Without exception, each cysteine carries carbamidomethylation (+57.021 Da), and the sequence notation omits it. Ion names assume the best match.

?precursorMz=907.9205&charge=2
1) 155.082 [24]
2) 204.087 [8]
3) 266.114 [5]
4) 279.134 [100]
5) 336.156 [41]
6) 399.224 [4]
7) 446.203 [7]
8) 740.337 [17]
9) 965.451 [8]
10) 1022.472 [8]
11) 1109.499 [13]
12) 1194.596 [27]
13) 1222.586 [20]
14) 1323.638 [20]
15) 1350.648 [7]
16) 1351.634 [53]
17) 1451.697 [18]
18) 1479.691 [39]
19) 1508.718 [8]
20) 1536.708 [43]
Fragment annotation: 279.134 -> y_2; 1351.634 -> b_13; 1536.708 -> b_15; 336.156 -> y_3; 1479.691 -> b_14; 1194.596 -> a_12; 155.082 -> internal GP; 1222.586 -> b_12; 1323.638 -> a_13; 1451.697 -> a_14; 740.337 -> b_6; 1109.499 -> b_11; 1508.718 -> a_15; 965.451 -> b_9; 1022.472 -> b_10; 446.203 -> y_4-H2O
Likeliest peptide: ADFSYRGPAGSIEQGPY (prob. 0.99)
Elemental formula: C81H115N21O27; Precursor mass error: -0.4 ppm; Matched intensity: 95%; Protein's organism: Mus musculus; Neutral mass: 1813.826 Da; Residues whose order the peaks leave open: A1-R6, G7-A9, P16-Y17

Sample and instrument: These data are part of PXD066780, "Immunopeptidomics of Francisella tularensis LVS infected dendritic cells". MHC-II (I-Ab) complexes were immunoprecipitated with Y-3P antibody, acid-eluted and cleaned by SCX and C18 solid-phase extraction. Bacterial pellets were lysed in SDC and digested with Lys-C/trypsin. Nano-LC C18 reversed phase with positive-mode HCD DDA on a Q Exactive. Digestion protocol: none (no protease). Acquisition instrument: Q Exactive.